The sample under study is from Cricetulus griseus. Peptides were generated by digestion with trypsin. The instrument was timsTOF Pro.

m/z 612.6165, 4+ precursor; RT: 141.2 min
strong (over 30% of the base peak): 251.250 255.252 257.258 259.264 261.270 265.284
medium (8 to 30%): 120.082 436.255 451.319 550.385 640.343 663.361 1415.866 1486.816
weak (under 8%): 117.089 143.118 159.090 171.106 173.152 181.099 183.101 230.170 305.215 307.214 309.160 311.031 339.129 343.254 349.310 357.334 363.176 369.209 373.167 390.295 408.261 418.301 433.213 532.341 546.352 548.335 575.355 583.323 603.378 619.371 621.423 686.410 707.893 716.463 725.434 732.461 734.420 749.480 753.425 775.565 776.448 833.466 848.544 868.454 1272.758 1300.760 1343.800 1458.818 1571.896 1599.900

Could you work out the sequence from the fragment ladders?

The precursor ion (m/z 612.6165, charge 4+) has a neutral mass of 2446.437 Da.

y ladder from the C-terminus, baseline water + proton = 19.018:
y1 451.319: +432.301 = K(+304.21)
y2 550.385: +99.066 = V
y3 621.423: +71.038 = A
y4 749.480: +128.057 = Q
y5 848.544: +99.064 = V
Final y -> MH+: 1598.90 = an open gap

For the b series, read from the N-terminus and start from a proton (1.007):
b1 436.255: +435.248 = M with the terminal +304.21
b2 583.323: +147.068 = F
b3 640.343: +57.020 = G
b4 753.425: +113.082 = L/I
b5 868.454: +115.029 = D
b6 1300.760: +432.306 = K(+304.21)
b8 1486.816: +186.056 = a gap consistent with A + D, or E + G
b9 1599.900: +113.084 = L/I

Result: [TMTpro]-MFGLDK[TMTpro][186.056 Da]LVQAVK[TMTpro], incomplete where a mass is shown. L is written for L/I.

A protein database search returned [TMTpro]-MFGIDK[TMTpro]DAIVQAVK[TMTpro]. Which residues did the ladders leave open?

DA weighs 186.064, for the gap of 186.056.
The peptide's calculated mass is 2446.444 Da.

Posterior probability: 0.99
Peaks accounted for:
- y1, 451.319
- y2, 550.385
- y3, 621.423
- y4, 749.480
- y5, 848.544
- y11^3, 603.378
- b1, 436.255
- b2, 583.323
- b3, 640.343
- b4, 753.425
- b5, 868.454
- b6, 1300.760
- b8, 1486.816
- b9, 1599.900
- y4-NH3, 732.461
- a1, 408.261
- a4, 725.434
- a6, 1272.758
- a8, 1458.818
- a9, 1571.896
- Imm-F, 120.082
- intact tag, 305.215